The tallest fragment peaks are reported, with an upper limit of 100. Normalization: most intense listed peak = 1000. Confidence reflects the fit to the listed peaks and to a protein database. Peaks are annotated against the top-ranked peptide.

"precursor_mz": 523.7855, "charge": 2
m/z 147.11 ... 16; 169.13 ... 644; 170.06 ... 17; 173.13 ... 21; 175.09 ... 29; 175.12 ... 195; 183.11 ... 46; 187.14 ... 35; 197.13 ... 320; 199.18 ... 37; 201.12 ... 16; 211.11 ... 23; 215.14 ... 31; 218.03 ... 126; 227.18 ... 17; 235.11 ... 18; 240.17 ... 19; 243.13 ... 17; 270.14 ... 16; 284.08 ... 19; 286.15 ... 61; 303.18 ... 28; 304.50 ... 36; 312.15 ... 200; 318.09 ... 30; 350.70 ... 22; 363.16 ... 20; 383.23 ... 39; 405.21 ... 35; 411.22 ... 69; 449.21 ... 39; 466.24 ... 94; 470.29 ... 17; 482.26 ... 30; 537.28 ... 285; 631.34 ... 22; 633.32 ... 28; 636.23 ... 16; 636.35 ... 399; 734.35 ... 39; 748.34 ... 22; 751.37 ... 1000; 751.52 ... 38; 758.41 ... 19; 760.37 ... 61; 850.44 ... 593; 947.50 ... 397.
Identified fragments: 169.13 = a2, 175.12 = y1, 197.13 = b2, 235.11 = int(AY), 286.15 = y2-NH3, 303.18 = y2, 312.15 = int(PVD), 363.16 = int(AYQ), 383.23 = a4, 411.22 = b4, 449.21 = y3-NH3, 466.24 = y3, 482.26 = int(PVDVA), 537.28 = y4, 636.35 = y5, 734.35 = y6-NH3, 751.37 = y6, 850.44 = y7, 947.50 = y8
Putative IDs: {"VPVDVAYQR": "99%"}
Molecular formula: C47H75N13O14 | Theoretical neutral mass: 1045.5556 Da | Precursor mass error: +0.8 ppm | Share of listed intensity explained: 84% | Backbone bonds with an ion: 8 of 8 | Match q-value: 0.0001

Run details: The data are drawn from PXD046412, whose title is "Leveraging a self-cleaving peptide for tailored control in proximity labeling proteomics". Sample from Homo sapiens. Conditions of this sample: material: cells; extract: streptavidin pull-down of biotinylated proteins. Digestion was done with trypsin. The data come from Q Exactive HF. The peak lists were processed by MaxQuant, which moves fragments of known charge to their 1+ m/z.